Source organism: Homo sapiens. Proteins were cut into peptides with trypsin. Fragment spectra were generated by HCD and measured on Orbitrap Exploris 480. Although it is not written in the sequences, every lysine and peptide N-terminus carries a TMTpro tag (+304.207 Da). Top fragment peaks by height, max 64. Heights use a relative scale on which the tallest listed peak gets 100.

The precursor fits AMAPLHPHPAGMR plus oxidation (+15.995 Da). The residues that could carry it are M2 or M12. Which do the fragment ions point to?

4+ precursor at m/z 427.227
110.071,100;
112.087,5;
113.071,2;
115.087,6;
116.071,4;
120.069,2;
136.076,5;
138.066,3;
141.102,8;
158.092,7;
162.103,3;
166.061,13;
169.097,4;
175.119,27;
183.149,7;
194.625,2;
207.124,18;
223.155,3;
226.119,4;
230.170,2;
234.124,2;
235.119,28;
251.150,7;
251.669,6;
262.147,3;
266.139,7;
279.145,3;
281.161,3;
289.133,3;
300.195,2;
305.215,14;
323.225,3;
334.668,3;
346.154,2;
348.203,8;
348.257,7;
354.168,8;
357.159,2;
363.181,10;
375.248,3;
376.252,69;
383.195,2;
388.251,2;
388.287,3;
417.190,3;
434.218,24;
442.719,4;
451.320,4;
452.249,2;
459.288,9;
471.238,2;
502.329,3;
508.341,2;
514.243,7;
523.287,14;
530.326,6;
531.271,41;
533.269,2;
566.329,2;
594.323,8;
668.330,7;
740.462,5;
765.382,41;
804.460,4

Modification at M2 explains y4 at 434.218, y5 at 531.271 and y7 at 765.382; modification at M12 does not. The modified site is M2, giving AM(ox)APLHPHPAGMR.

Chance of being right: 99%
Peak assignments: imm H at 110.071, imm R-NH3 at 112.087, int(AP-CO) at 141.102, y1-NH3 at 158.092, int(AP) at 169.097, y1 at 175.119, int(HP-CO) at 207.124, int(LH-CO) at 223.155, int(PAG) at 226.119, int(HP) at 235.119, int(LH) at 251.150, y5++ at 266.139, y2-NH3 at 289.133, intact tag at 305.215, y6++ at 334.668, y3-NH3 at 346.154, int(PLH) at 348.203, a1 at 348.257, int(PAGM) at 357.159, y3 at 363.181, b1 at 376.252, y7++ at 383.195, y4-NH3 at 417.190, y4 at 434.218, b2-CH4SO at 459.288, y5-NH3 at 514.243, b2 at 523.287, b3-CH4SO at 530.326, y5 at 531.271, a3 at 566.329, b3 at 594.323, y6 at 668.330, b5-CH4SO at 740.462, y7 at 765.382, b5 at 804.460